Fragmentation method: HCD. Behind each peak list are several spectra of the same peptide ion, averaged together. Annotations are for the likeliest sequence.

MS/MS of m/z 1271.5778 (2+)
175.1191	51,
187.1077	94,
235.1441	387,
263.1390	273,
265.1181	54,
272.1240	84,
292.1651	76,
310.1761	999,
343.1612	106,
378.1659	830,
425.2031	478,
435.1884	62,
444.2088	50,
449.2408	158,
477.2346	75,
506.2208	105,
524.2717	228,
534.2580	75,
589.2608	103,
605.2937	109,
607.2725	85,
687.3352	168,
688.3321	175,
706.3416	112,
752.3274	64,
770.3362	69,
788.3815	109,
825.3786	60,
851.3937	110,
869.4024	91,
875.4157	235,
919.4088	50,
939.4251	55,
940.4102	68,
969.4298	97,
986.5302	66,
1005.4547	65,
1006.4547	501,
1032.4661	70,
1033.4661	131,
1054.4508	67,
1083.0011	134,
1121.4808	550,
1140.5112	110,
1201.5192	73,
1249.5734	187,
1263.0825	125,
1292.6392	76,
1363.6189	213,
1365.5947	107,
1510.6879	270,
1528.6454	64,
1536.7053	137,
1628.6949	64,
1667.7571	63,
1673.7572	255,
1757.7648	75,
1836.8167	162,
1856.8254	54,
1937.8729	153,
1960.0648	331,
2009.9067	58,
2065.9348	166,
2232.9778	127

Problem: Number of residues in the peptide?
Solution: 21 residues long.

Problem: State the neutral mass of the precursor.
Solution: It is 2541.141 Da, since (m/z − 1.00728) × 2 gives that value.

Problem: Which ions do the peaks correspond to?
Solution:
310.1761: y2
425.2031: y3
524.2717: y4
687.3352: y5
788.3815: y6
875.4157: y7
1006.4547: y8
1121.4808: y9
1249.5734: y10
1363.6189: y11
1510.6879: y12
1673.7572: y13
1836.8167: y14
1937.8729: y15
969.4298: y15^2
2065.9348: y17
1033.4661: y17^2
1083.0011: y18^2
1140.5112: y19^2
263.1390: b2
378.1659: b3
477.2346: b4
534.2580: b5
605.2937: b6
706.3416: b7
869.4024: b8
1032.4661: b9
1536.7053: b13
2232.9778: b19
292.1651: y2-18
688.3321: b7-18
851.3937: b8-18
919.4088: b16-18^2
235.1441: a2
449.2408: a4
265.1181: int(TY)
272.1240: int(DVG)
343.1612: int(DVGA)

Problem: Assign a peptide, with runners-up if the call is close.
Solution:
1. YVDVGATYYFNKN[Deamidated]MSTYVDYK [99%]

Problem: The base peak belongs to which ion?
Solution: The peak at m/z 310.1761 comes from y2, that is, the last 2 residues (YK), charge 1+.